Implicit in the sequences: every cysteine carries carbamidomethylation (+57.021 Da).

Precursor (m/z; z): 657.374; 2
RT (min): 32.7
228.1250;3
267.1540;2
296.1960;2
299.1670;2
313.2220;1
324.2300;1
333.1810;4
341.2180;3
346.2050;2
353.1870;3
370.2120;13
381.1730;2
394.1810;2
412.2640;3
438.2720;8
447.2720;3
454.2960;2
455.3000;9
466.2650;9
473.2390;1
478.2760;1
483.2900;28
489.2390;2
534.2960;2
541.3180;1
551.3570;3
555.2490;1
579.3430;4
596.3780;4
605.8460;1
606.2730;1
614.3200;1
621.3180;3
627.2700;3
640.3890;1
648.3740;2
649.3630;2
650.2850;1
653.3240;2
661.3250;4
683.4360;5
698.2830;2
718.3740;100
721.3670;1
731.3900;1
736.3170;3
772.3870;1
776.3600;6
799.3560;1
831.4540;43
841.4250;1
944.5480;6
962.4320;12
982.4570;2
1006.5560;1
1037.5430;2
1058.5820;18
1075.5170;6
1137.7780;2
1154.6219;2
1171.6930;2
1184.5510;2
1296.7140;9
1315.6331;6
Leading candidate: AAINIIPSSTGAAK (very strong)
Chemical formula: C57H100N16O19
Monoisotopic mass: 1312.7351 Da
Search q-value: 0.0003
Peptide ends: one end was not made by the enzyme
Order taken from the database: A1-I3, S9-T10, G11-K14
Assigned peaks:
228.1250;3 (unassigned)
267.1540;2 (unassigned)
296.1960;2 (unassigned)
299.1670;2 (unassigned)
313.2220;1 (unassigned)
324.2300;1 (internal IIP)
333.1810;4 (unassigned)
341.2180;3 (internal INI)
346.2050;2 (y4)
353.1870;3 (b4-NH3)
370.2120;13 (b4)
381.1730;2 (unassigned)
394.1810;2 (unassigned)
412.2640;3 (unassigned)
438.2720;8 (internal NIIP)
447.2720;3 (unassigned)
454.2960;2 (unassigned)
455.3000;9 (a5)
466.2650;9 (b5-NH3)
473.2390;1 (unassigned)
478.2760;1 (unassigned)
483.2900;28 (b5)
489.2390;2 (unassigned)
534.2960;2 (y6)
541.3180;1 (unassigned)
551.3570;3 (unassigned)
555.2490;1 (unassigned)
579.3430;4 (b6-NH3)
596.3780;4 (b6)
605.8460;1 (unassigned)
606.2730;1 (unassigned)
614.3200;1 (unassigned)
621.3180;3 (y7)
627.2700;3 (unassigned)
640.3890;1 (unassigned)
648.3740;2 (p-H2O++)
649.3630;2 (unassigned)
650.2850;1 (unassigned)
653.3240;2 (unassigned)
661.3250;4 (unassigned)
683.4360;5 (unassigned)
698.2830;2 (unassigned)
718.3740;100 (y8)
721.3670;1 (unassigned)
731.3900;1 (unassigned)
736.3170;3 (unassigned)
772.3870;1 (unassigned)
776.3600;6 (unassigned)
799.3560;1 (unassigned)
831.4540;43 (y9)
841.4250;1 (unassigned)
944.5480;6 (y10)
962.4320;12 (unassigned)
982.4570;2 (unassigned)
1006.5560;1 (unassigned)
1037.5430;2 (unassigned)
1058.5820;18 (y11)
1075.5170;6 (unassigned)
1137.7780;2 (unassigned)
1154.6219;2 (y12-NH3)
1171.6930;2 (unassigned)
1184.5510;2 (unassigned)
1296.7140;9 (unassigned)
1315.6331;6 (unassigned)

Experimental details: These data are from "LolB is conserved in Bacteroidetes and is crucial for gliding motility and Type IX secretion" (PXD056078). This one is from Flavobacterium johnsoniae. Protease: trypsin. What were the spectra measured on? timsTOF Pro.